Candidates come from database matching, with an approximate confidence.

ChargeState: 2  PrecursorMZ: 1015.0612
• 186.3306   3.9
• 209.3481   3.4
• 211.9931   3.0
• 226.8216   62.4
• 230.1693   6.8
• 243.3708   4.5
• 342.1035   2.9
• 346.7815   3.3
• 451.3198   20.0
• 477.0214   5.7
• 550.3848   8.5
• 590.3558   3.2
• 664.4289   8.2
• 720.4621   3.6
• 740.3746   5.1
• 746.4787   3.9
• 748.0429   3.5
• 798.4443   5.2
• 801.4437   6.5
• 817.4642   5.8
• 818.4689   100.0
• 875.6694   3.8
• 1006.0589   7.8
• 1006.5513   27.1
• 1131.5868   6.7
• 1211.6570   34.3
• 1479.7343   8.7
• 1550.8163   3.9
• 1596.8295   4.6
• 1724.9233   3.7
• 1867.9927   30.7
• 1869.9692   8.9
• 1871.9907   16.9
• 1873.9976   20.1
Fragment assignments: y1 at 451.3198, y2 at 550.3848, y3 at 664.4289, y8 at 1211.6570, y11^2 at 798.4443, b2 at 590.3558, b4 at 818.4689, b7 at 1131.5868, b10 at 1479.7343, b10^2 at 740.3746, b4-NH3 at 801.4437, prec-H2O^2 at 1006.0589, prec-NH3^2 at 1006.5513
Match: [+304.2071]-ERLDPSEYANVK[+304.2071] (99%)
PTMs: a TMTpro tag on the N-terminus and a TMTpro tag on K12
Molecular formula: C77[13C]14H147N19[15N]4O28
Calculated monoisotopic mass: 2028.1137 Da
Matched intensity: 54%
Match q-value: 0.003
Measured neutral mass: 2028.108 Da
Stretches of unproven order: L3-D4, P5-E7, Y8-A9

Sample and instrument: Digestion was done with trypsin. Spectra from Orbitrap Fusion Lumos.